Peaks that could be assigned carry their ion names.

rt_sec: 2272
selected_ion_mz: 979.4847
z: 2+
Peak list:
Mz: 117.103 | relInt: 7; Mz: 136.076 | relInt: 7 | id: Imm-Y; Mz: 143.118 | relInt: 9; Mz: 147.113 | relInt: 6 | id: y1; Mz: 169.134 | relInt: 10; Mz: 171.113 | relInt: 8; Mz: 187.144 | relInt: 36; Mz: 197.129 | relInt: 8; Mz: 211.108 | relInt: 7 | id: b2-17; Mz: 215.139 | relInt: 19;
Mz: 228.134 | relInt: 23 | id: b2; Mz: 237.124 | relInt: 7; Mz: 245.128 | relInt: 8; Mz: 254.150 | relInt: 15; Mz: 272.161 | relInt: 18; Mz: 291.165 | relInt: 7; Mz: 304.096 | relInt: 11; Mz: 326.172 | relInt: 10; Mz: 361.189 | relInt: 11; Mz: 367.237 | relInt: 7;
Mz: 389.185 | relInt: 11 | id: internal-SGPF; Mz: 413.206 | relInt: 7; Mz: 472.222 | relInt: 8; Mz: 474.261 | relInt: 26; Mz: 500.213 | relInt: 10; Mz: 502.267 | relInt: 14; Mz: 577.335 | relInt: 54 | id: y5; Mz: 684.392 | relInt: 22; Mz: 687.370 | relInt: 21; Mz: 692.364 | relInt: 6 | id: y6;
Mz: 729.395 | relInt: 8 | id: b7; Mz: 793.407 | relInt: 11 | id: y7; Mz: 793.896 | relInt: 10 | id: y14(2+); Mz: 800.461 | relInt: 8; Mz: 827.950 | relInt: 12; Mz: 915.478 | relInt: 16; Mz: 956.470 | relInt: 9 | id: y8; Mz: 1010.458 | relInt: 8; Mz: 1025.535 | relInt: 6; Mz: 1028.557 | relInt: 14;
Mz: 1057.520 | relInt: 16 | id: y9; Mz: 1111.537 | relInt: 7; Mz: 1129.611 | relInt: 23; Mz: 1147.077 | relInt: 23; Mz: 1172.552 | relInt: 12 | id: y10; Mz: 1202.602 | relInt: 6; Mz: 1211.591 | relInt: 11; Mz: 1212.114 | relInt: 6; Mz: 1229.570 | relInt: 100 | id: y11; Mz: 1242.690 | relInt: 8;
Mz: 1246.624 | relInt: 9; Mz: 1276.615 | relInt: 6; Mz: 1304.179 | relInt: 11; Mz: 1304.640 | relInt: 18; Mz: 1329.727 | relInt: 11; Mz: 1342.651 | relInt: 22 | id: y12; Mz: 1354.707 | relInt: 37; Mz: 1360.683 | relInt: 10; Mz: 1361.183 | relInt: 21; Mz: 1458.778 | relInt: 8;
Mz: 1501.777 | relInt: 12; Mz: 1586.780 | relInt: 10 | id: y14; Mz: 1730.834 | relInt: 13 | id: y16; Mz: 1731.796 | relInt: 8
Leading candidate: VQSGPFIGDTYTDPFSVK
Estimated confidence: 99%
Bonds covered: 11 of 17; Source protein: Outer membrane protein beta-barrel domain-containing protein (Celly_2292, F0RGC1); Residues: 274-291; Protein's organism: Cellulophaga lytica; Order not shown by the fragments: V1-Q2, S3-G4, P5-F6, P14-V17

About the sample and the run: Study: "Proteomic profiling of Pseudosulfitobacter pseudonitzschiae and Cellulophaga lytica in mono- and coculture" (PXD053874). Species in the dataset: Cellulophaga lytica and Pseudosulfitobacter pseudonitzschiae. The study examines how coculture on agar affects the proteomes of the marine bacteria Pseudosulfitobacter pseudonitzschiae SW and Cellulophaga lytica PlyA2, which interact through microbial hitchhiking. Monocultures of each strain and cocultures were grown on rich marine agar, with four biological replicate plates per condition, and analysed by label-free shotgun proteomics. Experimental condition: material: cells from agar colonies; medium: RMAR agar (1.2% agar). Digest: trypsin. Precursors were fragmented using HCD; instrument: Orbitrap Exploris 480.